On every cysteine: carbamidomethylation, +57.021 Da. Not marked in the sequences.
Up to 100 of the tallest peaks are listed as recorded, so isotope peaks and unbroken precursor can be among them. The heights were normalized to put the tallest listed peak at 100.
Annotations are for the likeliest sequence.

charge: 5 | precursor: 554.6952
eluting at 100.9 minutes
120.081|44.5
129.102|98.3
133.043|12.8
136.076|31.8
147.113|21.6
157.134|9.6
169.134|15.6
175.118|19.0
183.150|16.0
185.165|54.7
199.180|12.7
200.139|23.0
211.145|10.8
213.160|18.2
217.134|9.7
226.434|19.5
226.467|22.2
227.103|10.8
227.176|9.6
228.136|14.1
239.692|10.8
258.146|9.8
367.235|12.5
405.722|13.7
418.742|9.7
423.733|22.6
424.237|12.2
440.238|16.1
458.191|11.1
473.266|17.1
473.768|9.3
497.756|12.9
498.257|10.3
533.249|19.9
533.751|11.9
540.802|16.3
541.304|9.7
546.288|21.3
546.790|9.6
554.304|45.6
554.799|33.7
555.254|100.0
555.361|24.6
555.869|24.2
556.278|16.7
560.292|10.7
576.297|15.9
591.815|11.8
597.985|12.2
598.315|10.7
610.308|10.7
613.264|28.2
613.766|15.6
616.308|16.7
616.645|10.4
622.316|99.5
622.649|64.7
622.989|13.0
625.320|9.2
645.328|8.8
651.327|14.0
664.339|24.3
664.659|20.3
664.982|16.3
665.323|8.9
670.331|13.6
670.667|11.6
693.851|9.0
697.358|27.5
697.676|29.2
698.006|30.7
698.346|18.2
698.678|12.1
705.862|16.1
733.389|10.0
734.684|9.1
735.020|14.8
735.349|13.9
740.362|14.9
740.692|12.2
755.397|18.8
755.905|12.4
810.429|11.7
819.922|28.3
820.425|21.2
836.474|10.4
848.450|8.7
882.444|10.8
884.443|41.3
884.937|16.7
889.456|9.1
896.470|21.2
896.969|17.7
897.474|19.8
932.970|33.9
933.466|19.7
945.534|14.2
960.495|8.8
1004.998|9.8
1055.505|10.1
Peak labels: y1 +K = 147.11, y7 = 889.46, y8 +A = 960.50, y10(2+) +MQ = 610.31, y16(3+) = 664.66, y17(3+) +V = 697.68, y18(3+) +Q = 740.36, y1-18 = 129.10, y2-17 = 258.15, b2-17 = 211.15, b15-18(2+) = 896.47, y17(3+) 13C = 698.01, y17(3+) 13C2 = 698.35, y17(3+) 13C3 = 698.68, y18(3+) 13C = 740.69, b15-18(2+) 13C = 896.97, b15-18(2+) 13C2 = 897.47
Proposed peptides:
1. VKPLLQVTRQEEEMQAKEDELQK (90%)
Modifications: none
Error: +0.6 ppm
Explained intensity: 18%
Bonds covered: 7 of 22
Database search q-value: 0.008
Neutral mass: 2768.440 Da

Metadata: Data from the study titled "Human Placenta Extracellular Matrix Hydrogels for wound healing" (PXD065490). Sampled organism(s): Homo sapiens. Conditions of this sample: material: decellularized placental extracellular matrix. The proteins underwent trypsin digestion. Which instrument? Orbitrap Exploris 480.